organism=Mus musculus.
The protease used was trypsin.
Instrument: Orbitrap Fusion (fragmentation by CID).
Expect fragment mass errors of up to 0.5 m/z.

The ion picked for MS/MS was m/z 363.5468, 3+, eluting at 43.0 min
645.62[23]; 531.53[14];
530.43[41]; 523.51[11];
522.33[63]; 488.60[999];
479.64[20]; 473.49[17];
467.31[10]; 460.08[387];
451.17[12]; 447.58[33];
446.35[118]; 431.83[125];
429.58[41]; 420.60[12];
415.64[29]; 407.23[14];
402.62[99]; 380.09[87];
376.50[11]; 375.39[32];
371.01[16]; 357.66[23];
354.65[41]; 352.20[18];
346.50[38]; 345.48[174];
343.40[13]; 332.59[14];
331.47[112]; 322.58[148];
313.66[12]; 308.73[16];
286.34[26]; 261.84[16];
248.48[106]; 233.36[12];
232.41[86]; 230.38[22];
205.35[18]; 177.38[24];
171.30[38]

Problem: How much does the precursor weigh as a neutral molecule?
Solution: The neutral mass is 1087.619 Da, from (m/z − 1.00728) × 3.

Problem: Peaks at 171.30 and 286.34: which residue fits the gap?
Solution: Gap 115.04: aspartate (D), residue mass 115.03.

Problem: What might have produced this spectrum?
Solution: IGDK[+229.1629]DVGR [firm]

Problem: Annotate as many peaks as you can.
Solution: 171.30 -> b2 | 232.41 -> y2 | 286.34 -> b3 | 322.58 -> b4²⁺ | 331.47 -> y3 | 380.09 -> b5²⁺ | 402.62 -> y5²⁺ | 429.58 -> b6²⁺ | 446.35 -> y4 | 460.08 -> y6²⁺ | 488.60 -> y7²⁺

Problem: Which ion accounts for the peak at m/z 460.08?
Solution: Ion y6²⁺ is the peak at m/z 460.08: the last 6 residues (DKDVGR), charge 2+.

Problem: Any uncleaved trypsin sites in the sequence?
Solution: 1; cleavage was missed after K4.